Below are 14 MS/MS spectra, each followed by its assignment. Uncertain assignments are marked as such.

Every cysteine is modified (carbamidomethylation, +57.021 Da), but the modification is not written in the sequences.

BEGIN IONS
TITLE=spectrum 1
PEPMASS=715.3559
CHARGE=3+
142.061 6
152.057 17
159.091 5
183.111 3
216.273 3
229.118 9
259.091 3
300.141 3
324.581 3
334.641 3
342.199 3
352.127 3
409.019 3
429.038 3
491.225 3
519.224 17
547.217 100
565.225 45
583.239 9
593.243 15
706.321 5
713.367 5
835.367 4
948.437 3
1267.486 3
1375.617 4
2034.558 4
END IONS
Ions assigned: y5 at 593.243 | y6 at 706.321 | y7 at 835.367 | y8 at 948.437 | b2 at 229.118 | b3 at 342.199 | b6 at 713.367
Hits: {"VELIEELPSDALEISEDDK": 0.90}
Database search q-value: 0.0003

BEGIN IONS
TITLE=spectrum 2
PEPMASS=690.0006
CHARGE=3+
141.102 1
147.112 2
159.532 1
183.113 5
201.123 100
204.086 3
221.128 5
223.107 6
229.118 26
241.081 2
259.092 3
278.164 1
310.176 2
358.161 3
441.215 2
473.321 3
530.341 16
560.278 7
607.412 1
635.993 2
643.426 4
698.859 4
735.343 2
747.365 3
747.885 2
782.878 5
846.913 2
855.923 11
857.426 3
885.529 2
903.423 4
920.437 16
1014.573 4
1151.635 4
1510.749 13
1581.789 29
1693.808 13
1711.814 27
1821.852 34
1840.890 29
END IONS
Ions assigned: y1 at 147.112 | y4 at 473.321 | y5 at 530.341 | y6 at 643.426 | y8 at 885.529 | y9 at 1014.573 | y10 at 1151.635 | y12++ at 698.859 | y13 at 1510.749 | y14 at 1581.789 | y15++ at 855.923 | y16++ at 920.437 | b2 at 229.118 | b3 at 358.161 | y13-NH3++ at 747.365 | y14-NH3++ at 782.878 | y15-NH3 at 1693.808 | y15-H2O++ at 846.913 | y16-H2O at 1821.852 | a2 at 201.123 | int EE-H2O at 241.081 | int EE at 259.092
Hits: {"DLEEANMNHENQLGGLRK": 0.99}
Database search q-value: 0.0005

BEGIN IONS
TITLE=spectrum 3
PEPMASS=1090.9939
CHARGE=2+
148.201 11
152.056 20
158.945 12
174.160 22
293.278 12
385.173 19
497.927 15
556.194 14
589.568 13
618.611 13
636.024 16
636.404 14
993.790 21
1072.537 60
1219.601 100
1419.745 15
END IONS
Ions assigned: y10 at 1072.537 | y11 at 1219.601 | y13 at 1419.745
Hits: {"EGMEADESIFGAEEQLAAQR": 0.60}

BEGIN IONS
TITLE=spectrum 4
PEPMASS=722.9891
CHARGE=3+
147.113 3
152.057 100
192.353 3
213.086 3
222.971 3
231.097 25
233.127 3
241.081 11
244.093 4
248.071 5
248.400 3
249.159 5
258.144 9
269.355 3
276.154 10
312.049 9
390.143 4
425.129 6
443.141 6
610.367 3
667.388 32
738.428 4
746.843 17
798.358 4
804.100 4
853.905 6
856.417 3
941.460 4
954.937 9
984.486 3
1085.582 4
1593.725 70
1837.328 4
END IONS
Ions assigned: y1 at 147.113 | y2 at 276.154 | y13++ at 746.843 | y14 at 1593.725 | y15++ at 853.905 | y17++ at 954.937 | y2-H2O at 258.144 | b2-H2O at 241.081 | b4-H2O at 443.141 | a2 at 231.097
Hits: {"EESDITSDEDELVRGTDEK": 0.90}
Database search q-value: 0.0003

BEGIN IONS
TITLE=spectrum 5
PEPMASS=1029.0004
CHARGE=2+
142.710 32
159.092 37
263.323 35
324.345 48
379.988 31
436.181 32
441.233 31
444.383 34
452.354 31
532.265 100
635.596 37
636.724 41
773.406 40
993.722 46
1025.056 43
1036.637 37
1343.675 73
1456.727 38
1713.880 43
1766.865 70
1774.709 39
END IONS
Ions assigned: y4 at 532.265 | y6 at 773.406 | y11 at 1343.675 | y12 at 1456.727 | imm(W) at 159.092
Hits: {"QLDEDIENEVVQIGWNR": 0.90}
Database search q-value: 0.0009

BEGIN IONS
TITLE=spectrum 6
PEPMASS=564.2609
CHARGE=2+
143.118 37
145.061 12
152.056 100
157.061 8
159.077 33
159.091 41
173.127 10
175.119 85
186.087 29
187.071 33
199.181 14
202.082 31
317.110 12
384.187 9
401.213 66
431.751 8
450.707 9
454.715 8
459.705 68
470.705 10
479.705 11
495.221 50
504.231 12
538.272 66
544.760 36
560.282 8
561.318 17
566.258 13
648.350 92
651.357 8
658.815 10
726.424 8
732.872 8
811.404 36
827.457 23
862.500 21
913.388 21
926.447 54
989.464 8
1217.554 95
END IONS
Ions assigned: y1 at 175.119 | y4 at 561.318 | y5 at 648.350 | y7 at 926.447 | b2 at 202.082 | b3 at 317.110 | y7-H2O++ at 454.715
Hits: {"SNDYSCLIR": 0.99}
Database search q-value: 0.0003

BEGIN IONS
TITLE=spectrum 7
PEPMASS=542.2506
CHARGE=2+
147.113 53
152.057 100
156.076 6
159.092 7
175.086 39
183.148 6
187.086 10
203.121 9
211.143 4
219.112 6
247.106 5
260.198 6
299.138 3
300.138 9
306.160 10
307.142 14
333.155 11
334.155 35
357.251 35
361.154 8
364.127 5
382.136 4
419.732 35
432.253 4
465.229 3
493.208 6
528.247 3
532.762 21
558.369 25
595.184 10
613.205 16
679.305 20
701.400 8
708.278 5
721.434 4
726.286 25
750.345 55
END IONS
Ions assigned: y1 at 147.113 | y2 at 307.142 | y4 at 493.208 | y4++ at 247.106 | y6 at 679.305 | y7 at 750.345 | b2 at 334.155 | a2 at 306.160 | imm(W) at 159.092
Hits: {"FWASVGECK": 0.98}
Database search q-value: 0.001

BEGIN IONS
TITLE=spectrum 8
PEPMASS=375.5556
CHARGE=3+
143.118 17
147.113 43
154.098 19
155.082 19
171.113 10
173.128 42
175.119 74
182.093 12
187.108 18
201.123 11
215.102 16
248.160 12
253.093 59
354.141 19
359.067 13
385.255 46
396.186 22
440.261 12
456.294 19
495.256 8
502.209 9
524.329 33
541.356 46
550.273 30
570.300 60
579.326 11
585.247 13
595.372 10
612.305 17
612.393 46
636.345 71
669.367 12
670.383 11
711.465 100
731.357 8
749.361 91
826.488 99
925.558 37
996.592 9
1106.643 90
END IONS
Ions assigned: none
Hits: no confident match

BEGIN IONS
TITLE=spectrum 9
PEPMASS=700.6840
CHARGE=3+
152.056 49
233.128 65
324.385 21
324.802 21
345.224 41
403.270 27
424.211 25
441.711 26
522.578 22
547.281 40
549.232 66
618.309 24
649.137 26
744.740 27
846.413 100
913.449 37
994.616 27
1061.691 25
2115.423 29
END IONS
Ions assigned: y3 at 345.224 | y5 at 547.281 | y8 at 846.413
Hits: {"DAENLVRDVIEPMASDGLR": 0.90}
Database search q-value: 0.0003

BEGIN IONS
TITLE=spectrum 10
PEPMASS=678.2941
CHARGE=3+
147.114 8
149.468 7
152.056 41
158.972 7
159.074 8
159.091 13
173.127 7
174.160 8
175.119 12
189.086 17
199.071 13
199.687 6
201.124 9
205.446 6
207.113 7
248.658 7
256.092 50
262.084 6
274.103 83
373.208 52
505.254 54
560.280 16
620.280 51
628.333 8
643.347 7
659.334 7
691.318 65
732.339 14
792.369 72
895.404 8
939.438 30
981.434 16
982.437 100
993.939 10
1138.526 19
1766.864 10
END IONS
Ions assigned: y1 at 175.119 | y4 at 505.254 | y5 at 620.280 | y6 at 691.318 | y7 at 792.369 | y8 at 939.438 | b2 at 159.074 | b3 at 274.103 | b3-H2O at 256.092 | int TC at 262.084
Hits: {"TGDLGGTGTCSSFTADVCAR": 0.90}
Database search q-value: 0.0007

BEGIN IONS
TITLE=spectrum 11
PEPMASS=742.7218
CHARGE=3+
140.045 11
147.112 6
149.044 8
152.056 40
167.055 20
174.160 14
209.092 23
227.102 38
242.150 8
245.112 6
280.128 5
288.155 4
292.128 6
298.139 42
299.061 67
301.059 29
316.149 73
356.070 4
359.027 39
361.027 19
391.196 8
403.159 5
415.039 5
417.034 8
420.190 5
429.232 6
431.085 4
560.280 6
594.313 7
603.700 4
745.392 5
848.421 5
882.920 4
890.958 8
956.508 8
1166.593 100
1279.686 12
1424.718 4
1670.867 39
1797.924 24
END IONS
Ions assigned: y1 at 147.112 | y10 at 1166.593 | y11 at 1279.686 | y15 at 1797.924 | b2 at 245.112 | b3 at 316.149 | b4 at 429.232 | b7 at 848.421 | y13-NH3++ at 745.392 | y15-NH3++ at 890.958 | b2-H2O at 227.102 | b3-H2O at 298.139 | a3 at 288.155 | int IQ at 242.150 | int QY at 292.128 | int YQV at 391.196 | int QYQ at 420.190
Hits: {"[Acetyl]-TTAIQYQVIPLADREHSNK": 0.90}
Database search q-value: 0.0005

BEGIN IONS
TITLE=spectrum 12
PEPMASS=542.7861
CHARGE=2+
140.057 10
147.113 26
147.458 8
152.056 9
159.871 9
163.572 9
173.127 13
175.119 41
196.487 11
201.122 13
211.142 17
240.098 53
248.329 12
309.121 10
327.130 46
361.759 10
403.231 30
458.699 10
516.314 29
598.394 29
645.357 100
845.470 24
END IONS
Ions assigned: y1 at 175.119 | y3 at 403.231 | y4 at 516.314 | y5 at 645.357 | y7 at 845.470 | b2 at 240.098 | b3 at 327.130 | b3-H2O at 309.121 | int SI-CO at 173.127 | int SI at 201.122
Hits: {"[Gln->pyro-Glu]-QQSIEIVER": 0.99}
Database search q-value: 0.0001

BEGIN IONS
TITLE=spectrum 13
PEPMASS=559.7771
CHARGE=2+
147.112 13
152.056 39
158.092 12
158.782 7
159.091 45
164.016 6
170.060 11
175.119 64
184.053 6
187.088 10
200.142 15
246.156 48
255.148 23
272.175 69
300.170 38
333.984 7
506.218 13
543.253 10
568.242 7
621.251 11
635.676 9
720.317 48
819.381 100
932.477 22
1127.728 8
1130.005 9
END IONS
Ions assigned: y1 at 175.119 | y4 at 506.218 | y5 at 621.251 | y6 at 720.317 | y7 at 819.381 | y8 at 932.477 | b2 at 300.170 | y1-NH3 at 158.092 | a2 at 272.175 | imm(W) at 159.091
Hits: {"WLVVDESDR": 0.99}
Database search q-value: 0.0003

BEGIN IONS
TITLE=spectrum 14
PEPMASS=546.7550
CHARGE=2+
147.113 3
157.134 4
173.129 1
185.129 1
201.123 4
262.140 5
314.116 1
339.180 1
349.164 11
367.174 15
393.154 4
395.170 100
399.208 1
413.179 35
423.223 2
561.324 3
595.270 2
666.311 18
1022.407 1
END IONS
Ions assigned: y1 at 147.113 | y3 at 423.223 | y5 at 595.270 | y6 at 666.311 | b3 at 314.116
Hits: {"[Gln->pyro-Glu]-QMAIAGDFEK": 0.90}
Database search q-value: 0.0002

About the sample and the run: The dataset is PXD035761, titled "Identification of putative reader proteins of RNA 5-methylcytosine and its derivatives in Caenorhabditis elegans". This one is from Caenorhabditis elegans. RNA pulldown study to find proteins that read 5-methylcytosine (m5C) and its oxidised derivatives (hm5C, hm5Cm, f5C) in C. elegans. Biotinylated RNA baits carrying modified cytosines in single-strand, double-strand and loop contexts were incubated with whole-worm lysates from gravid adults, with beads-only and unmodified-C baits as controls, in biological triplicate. The proteins were cleaved with trypsin. Instrument | Q Exactive. Fragment m/z values are singly charged equivalents where a charge could be assigned, and as recorded otherwise.